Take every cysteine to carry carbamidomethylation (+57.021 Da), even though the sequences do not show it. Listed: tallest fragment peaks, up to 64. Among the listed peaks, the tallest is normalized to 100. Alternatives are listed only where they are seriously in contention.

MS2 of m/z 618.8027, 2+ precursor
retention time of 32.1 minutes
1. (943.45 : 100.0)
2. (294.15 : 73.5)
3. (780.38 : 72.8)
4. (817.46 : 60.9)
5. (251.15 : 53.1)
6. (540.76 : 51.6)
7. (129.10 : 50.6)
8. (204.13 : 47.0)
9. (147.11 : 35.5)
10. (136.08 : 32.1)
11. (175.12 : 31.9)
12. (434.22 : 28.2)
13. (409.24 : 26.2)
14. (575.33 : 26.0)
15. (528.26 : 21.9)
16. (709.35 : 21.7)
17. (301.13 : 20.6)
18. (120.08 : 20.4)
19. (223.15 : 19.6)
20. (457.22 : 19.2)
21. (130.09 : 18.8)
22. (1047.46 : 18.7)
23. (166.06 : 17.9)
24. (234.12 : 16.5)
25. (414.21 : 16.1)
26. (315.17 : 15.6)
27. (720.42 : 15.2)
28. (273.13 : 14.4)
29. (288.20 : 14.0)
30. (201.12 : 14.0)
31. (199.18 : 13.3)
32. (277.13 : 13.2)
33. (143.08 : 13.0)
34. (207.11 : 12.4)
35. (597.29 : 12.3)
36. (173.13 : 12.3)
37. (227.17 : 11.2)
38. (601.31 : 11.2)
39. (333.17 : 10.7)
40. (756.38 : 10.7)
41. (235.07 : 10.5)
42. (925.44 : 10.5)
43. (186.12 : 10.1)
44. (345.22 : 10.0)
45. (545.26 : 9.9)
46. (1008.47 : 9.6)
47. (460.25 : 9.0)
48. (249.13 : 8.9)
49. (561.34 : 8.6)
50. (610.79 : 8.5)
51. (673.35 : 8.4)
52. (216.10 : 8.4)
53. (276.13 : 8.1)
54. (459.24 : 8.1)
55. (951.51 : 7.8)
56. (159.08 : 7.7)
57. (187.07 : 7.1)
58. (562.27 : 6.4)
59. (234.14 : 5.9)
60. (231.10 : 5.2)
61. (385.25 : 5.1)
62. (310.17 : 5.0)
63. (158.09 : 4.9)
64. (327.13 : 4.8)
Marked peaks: y1 147.11; y2 204.13; y3 333.17; y4 434.22; y6 709.35; y7 780.38; y8 943.45; y9++ 540.76; b2 294.15; b3 457.22; b4 528.26; y1-NH3 130.09; y2-H2O 186.12; y3-H2O 315.17; y5-NH3 545.26; y5-NH3++ 273.13; y8-H2O 925.44; a1 129.10; int EG-CO 159.08; int EG 187.07; int TE 231.10; int FQ 276.13; int HY 301.13; imm. F 120.08; imm. Y 136.08
Peptide matches:
1. [+43.0058]-LHYAFQTEGK (confidence 99%)
Mods: carbamylation on the N-terminus
Elemental formula: C56H81N15O17
Calculated mass: 1235.5935 Da
Precursor error: -2.1 ppm
Intensity explained: 56%
Backbone bonds with an ion: 8 of 9
Neutral mass: 1235.591 Da

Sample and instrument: Sample from Homo sapiens. Recorded for this sample: run type: fraction series; strain: HEK293; material: cells; dose: 1 mg peptide; fraction: 03. Protease used: trypsin. Fragmentation type: HCD.